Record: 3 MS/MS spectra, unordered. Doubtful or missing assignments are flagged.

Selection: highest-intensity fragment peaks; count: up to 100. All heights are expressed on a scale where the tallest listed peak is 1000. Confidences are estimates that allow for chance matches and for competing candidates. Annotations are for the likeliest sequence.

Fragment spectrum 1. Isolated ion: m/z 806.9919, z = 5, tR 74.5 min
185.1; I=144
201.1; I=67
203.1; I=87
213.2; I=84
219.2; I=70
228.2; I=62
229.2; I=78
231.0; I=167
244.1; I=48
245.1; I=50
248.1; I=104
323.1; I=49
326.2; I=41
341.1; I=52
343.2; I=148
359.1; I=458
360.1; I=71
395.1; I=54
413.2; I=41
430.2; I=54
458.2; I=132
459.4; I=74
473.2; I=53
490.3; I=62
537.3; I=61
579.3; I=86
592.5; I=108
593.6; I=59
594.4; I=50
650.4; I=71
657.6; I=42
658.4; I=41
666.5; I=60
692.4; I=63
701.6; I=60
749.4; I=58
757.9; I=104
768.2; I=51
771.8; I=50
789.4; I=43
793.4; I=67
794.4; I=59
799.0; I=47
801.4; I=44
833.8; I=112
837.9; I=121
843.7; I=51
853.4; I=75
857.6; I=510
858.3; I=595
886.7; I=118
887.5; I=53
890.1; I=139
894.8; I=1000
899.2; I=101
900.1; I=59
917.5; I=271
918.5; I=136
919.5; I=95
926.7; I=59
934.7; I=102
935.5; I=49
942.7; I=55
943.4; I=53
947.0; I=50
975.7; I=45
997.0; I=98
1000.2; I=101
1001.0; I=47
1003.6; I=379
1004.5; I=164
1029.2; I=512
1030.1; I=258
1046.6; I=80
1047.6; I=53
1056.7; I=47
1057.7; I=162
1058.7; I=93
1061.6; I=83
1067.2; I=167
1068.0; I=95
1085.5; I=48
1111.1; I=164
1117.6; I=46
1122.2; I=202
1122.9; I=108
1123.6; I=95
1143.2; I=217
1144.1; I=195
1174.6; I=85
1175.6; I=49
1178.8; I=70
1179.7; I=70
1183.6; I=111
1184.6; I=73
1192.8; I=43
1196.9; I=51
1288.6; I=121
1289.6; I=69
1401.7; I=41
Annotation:
* 537.3 = y4
* 650.4 = y5 +L
* 917.5 = y8 +PAV
* 1046.6 = y9 +E
* 1183.6 = y10 +H
* 592.5 = y10 2+
* 899.2 = y15 2+
* 934.7 = y16 2+ +A
* 1000.2 = y17 2+ +M
* 1057.7 = y18 2+ +D
* 1122.2 = y19 2+ +E
* 1178.8 = y20 2+ +I
* 1029.2 = y26 3+
* 1067.2 = y27 3+ +N
* 1143.2 = y29 3+ +PM
* 231.0 = b2 +DD
* 359.1 = b3 +Q
* 458.2 = b4 +V
* 894.8 = b15 2+
* 341.1 = b3-H2O
* 1123.6 = b10-H2O
* 1174.6 = b20-H2O 2+
* 203.1 = a2
* 430.2 = a4
* 360.1 = b3 isotope
* 918.5 = y8 isotope
* 1047.6 = y9 isotope
* 1184.6 = y10 isotope
Leading candidate: DDQVFPMNPPKYDKIEDMAMMTHLHEPAVLYNLK
Est. probability: 0.99
Other candidates: -
PTMs: none
Chemical formula: C180H276N44O53S4
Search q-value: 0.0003
Observed mass: 4029.923 Da
Order not fixed by the main ion series: P6-M7, P9-K14, M20-L24, P27-V29, Y31-K34

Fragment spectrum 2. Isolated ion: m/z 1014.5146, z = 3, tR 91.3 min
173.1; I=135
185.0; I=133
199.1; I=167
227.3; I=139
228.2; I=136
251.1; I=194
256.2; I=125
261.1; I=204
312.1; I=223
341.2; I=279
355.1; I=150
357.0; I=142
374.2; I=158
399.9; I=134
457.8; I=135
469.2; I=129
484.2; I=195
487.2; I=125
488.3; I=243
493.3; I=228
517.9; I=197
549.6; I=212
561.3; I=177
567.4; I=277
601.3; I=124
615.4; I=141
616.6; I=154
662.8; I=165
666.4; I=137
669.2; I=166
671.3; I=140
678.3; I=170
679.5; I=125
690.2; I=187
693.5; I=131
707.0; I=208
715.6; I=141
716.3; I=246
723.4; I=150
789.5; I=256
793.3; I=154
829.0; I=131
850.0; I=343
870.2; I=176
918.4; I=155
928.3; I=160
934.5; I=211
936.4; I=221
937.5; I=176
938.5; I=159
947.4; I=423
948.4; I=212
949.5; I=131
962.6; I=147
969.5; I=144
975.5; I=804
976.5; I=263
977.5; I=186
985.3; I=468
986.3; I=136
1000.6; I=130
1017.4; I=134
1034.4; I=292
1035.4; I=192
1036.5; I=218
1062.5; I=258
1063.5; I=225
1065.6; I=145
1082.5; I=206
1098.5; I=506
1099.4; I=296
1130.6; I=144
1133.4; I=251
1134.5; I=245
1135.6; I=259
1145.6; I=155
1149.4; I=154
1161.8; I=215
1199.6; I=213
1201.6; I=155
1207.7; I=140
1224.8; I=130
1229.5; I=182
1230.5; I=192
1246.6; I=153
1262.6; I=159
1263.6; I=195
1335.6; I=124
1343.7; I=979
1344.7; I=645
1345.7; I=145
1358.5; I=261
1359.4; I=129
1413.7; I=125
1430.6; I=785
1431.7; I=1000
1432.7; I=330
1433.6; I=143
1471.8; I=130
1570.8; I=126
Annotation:
* 261.1 = y2 +NK
* 374.2 = y3 +L
* 666.4 = y5 +YE
* 975.5 = y8 +PIV
* 488.3 = y8 2+
* 1145.6 = y10 +GI
* 1246.6 = y11 +T
* 1343.7 = y12 +P
* 1570.8 = y14 +NL
* 251.1 = b2 +HL
* 671.3 = b6
* 457.8 = b8 2+ +DQ
* 985.3 = b9 +A
* 493.3 = b9 2+
* 1098.5 = b10 +I
* 1229.5 = b11 +M
* 615.4 = b11 2+
* 1358.5 = b12 +E
* 793.3 = b14 2+ +LN
* 850.0 = b15 2+ +L
* 1082.5 = b20 2+
* 976.5 = y8 isotope
* 986.3 = b9 isotope
* 1099.4 = b10 isotope
* 1344.7 = y12 isotope
* 1359.4 = b12 isotope
Leading candidate: HLEGM[Oxidation]SDQAIMELNLPTGIPIVYELNK
Est. probability: 0.99
Other candidates: -
PTMs: oxidation on M5
Chemical formula: C134H217N33O43S2
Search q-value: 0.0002
Taxon: Homo sapiens
Observed mass: 3040.522 Da
Order not fixed by the main ion series: H1-L2, E3-S6, D7-Q8, G18-I19, I21-V22, Y23-E24, N26-K27

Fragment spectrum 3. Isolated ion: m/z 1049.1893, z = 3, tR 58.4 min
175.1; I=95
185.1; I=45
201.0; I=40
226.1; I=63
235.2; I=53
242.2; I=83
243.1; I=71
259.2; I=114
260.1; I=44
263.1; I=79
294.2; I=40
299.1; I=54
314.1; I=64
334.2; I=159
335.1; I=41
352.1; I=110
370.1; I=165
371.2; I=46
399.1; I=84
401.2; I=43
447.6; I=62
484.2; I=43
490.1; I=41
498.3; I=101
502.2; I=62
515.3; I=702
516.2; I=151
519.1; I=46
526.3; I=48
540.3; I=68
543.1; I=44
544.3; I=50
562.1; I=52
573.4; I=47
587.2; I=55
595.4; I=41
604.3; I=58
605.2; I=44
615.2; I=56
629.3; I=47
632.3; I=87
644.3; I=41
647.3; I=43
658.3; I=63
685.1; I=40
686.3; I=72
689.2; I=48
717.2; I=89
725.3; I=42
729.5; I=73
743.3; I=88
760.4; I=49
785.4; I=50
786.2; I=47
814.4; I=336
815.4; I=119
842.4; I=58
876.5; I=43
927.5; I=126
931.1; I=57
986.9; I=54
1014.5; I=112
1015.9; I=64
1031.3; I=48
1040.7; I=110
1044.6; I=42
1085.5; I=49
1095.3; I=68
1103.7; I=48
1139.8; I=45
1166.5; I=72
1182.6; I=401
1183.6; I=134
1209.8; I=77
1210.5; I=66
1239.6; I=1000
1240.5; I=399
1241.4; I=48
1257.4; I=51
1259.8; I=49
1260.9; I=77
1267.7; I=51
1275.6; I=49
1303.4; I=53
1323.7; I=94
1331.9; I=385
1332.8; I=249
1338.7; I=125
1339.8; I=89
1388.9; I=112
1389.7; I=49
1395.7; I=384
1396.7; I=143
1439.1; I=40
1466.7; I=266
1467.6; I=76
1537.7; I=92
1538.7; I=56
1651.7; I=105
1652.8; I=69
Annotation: -
Leading candidate: no confident match
Observed mass: 3144.546 Da

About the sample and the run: Biological source: Homo sapiens. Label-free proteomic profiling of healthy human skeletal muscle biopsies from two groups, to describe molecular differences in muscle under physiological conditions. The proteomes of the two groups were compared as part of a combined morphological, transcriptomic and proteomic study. Sample conditions: material: skeletal muscle biopsy; clinical group: healthy (no neuromuscular disorder); extract: whole tissue protein lysate, tryptic digest. Proteins were digested with trypsin. Fragmentation was carried out by HCD, with Orbitrap Fusion Lumos as the instrument. Low-resolution MS/MS; allow 0.5 m/z on fragment masses.